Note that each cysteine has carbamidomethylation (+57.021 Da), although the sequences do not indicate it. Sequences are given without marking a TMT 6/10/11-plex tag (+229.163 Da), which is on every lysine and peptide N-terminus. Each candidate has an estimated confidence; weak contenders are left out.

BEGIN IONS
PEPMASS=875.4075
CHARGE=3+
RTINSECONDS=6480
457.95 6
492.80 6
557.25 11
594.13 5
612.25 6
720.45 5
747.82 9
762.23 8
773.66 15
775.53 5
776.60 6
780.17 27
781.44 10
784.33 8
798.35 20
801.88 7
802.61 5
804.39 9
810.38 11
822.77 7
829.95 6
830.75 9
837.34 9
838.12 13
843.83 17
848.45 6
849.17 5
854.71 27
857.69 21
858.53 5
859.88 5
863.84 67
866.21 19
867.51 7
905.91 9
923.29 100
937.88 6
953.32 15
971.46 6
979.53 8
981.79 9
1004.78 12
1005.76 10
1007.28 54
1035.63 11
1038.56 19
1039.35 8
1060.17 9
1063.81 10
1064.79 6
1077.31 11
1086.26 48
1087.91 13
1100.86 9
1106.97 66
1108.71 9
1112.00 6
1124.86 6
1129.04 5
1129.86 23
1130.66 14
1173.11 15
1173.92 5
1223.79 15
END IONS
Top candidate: IYVDAVINHMCGAGNPAGTSSTC
Certainty: 0.99
Mods: only the fixed ones
Calculated mass: 2623.2032 Da
Error: -1.0 ppm
Backbone bonds with an ion: 14 of 22
Neutral mass: 2623.201 Da
Order not fixed by the main ion series: I1-Y2, V3-D4, A5-C11
Marked peaks:
y6-H2O+	594.13
y6+	612.25
b4+	720.45
y8-H2O+	762.23
b11++	773.66
y8+	780.17
b12++	801.88
b13++	837.34
b14++	866.21
b15++	923.29
y19++	953.32
b16++	971.46
b17++	1007.28
b18++	1035.63
y21++	1060.17
b19++	1086.26
b20++	1129.86
b21++	1173.11
b22++	1223.79

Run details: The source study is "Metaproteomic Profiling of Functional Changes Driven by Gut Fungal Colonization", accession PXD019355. The sample under study is from Mus musculus. Sample details: material: jejunal tissue. The protease used was trypsin. Which instrument and fragmentation? Orbitrap Fusion Lumos and CID. MS2 resolution: low (0.5 m/z tolerance).